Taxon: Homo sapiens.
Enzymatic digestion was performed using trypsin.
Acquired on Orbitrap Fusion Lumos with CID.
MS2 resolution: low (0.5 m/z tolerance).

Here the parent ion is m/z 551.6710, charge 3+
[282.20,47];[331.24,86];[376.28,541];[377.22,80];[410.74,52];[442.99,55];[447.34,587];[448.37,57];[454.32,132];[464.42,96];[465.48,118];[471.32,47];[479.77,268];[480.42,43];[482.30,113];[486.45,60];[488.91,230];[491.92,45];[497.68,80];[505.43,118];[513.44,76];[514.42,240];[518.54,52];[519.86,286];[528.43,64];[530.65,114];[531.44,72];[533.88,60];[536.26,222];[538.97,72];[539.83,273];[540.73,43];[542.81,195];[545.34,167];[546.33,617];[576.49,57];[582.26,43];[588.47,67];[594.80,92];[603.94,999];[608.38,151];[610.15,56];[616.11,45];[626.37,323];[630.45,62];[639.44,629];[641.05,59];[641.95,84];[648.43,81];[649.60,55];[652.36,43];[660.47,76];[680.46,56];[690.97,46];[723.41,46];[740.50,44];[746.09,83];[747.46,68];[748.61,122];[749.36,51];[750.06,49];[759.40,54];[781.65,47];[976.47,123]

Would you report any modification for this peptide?
Yes. Present: a TMT 6/10/11-plex tag on the N-terminus and a TMT 6/10/11-plex tag on K12.

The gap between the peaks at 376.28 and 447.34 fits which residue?
The spacing of 71.06 matches alanine (A), whose residue mass is 71.04.

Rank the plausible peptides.
#1 [TMT6plex]-TPPTPPSSIVAK[TMT6plex] (0.99)

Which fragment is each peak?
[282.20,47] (unassigned);[331.24,86] (b1);[376.28,541] (y1);[377.22,80] (y1 isotope);[410.74,52] (b6++);[442.99,55] (unassigned);[447.34,587] (y2);[448.37,57] (y2 isotope);[454.32,132] (b7++);[464.42,96] (unassigned);[465.48,118] (unassigned);[471.32,47] (unassigned);[479.77,268] (unassigned);[480.42,43] (unassigned);[482.30,113] (unassigned);[486.45,60] (unassigned);[488.91,230] (b8-H2O++);[491.92,45] (unassigned);[497.68,80] (b8++);[505.43,118] (y8-H2O++);[513.44,76] (unassigned);[514.42,240] (y8++);[518.54,52] (unassigned);[519.86,286] (unassigned);[528.43,64] (unassigned);[530.65,114] (unassigned);[531.44,72] (unassigned);[533.88,60] (unassigned);[536.26,222] (unassigned);[538.97,72] (unassigned);[539.83,273] (unassigned);[540.73,43] (unassigned);[542.81,195] (unassigned);[545.34,167] (unassigned);[546.33,617] (y3);[576.49,57] (unassigned);[582.26,43] (unassigned);[588.47,67] (unassigned);[594.80,92] (b10-H2O++);[603.94,999] (b10++);[608.38,151] (b4-H2O);[610.15,56] (unassigned);[616.11,45] (unassigned);[626.37,323] (b4);[630.45,62] (unassigned);[639.44,629] (b11++);[641.05,59] (unassigned);[641.95,84] (unassigned);[648.43,81] (unassigned);[649.60,55] (unassigned);[652.36,43] (unassigned);[660.47,76] (unassigned);[680.46,56] (unassigned);[690.97,46] (unassigned);[723.41,46] (b5);[740.50,44] (unassigned);[746.09,83] (unassigned);[747.46,68] (unassigned);[748.61,122] (unassigned);[749.36,51] (unassigned);[750.06,49] (unassigned);[759.40,54] (unassigned);[781.65,47] (unassigned);[976.47,123] (unassigned)

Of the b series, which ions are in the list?
b1, b4, b5, b6, b7, b8, b10 and b11.

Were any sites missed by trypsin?
No site was missed.

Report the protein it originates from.
PHD finger protein 12 (PHF12, Q96QT6), residues 877 to 888.